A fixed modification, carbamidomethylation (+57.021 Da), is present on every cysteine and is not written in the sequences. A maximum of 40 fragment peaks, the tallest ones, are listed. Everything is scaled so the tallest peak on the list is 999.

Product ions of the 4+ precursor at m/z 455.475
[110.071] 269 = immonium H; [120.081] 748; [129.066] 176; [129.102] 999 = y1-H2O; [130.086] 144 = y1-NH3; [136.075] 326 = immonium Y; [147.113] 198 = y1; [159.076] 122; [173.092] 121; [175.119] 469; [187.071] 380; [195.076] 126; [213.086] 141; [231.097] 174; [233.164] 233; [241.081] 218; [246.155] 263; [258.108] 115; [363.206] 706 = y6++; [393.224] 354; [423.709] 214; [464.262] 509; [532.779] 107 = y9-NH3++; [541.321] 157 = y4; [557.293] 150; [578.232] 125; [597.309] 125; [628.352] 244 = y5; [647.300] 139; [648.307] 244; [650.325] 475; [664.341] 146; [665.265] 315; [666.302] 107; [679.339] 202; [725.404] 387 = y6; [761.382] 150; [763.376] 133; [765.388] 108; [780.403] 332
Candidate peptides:
1. MKEYGEQIDPSTHRK (fairly confident, 90%)
PTMs: none; Calculated monoisotopic mass: 1817.8730 Da; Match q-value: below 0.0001; Source protein: Protein canopy homolog 2 (Cnpy2, Q9QXT0); Location: 89-103; Taxon: Mus musculus; Neutral mass: 1817.871 Da; Residues the ladder does not order: M1-D9, T12-R14

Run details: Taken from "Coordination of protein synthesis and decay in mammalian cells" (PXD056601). organism=Mus musculus. The study asks how changes in global protein synthesis rates alter protein degradation and dilution rates in mammalian cells. It combines live-cell imaging and modelling with label-free proteomics of mouse fibroblasts (NIH/3T3) and mouse embryonic stem cells (CGR8) treated with cycloheximide or DMSO vehicle. Enzyme: trypsin. Instrument = Orbitrap Exploris 480; fragmentation = HCD.